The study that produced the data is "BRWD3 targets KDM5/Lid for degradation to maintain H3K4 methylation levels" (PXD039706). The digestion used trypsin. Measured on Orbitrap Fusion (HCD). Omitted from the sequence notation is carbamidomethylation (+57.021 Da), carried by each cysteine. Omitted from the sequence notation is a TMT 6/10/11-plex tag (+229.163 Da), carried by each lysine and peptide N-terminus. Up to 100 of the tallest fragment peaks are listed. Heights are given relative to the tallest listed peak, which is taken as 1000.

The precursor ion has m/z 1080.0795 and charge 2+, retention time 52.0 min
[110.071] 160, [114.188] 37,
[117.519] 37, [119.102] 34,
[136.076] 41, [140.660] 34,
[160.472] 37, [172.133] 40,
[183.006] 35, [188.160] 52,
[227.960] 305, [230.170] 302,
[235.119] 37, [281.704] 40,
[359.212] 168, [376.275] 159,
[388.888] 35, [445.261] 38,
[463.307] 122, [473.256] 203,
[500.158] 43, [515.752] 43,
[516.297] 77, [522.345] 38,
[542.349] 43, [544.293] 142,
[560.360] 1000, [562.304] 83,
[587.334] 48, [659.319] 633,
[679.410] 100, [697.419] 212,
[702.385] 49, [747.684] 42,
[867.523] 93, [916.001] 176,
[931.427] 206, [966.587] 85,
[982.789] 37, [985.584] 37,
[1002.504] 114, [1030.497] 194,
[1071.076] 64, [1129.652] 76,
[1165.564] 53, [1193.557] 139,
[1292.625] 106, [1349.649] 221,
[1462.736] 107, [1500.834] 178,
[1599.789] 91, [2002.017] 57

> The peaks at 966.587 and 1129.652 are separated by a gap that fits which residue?
Observed difference: 163.065. Matching residue: tyrosine (Y). Residue mass: 163.063.

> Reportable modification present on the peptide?
Yes. On the peptide: deamidation on N4.

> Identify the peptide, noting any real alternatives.
ENAN(deam)GTNVYVGIHPSK (99%)

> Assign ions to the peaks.
ion	m/z
y3	560.360
b4	659.319
whole tag	230.170
b11	1349.649
y4	697.419
b7	931.427
b2	473.256
b8	1030.497
y12	1500.834
b1	359.212
immonium H	110.071
y1	376.275
b3	544.293
b9	1193.557
y2	463.307
a8	1002.504
b12	1462.736
b10	1292.625
y4-H2O	679.410
y6	867.523
b13	1599.789
y7	966.587
a3	516.297
y8	1129.652
p-H2O++	1071.076
a9	1165.564
y3-H2O	542.349
immonium Y	136.076
a2	445.261
int HP	235.119

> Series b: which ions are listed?
b1, b2, b3, b4, b7, b8, b9, b10, b11, b12 and b13.

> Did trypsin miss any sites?
There are none.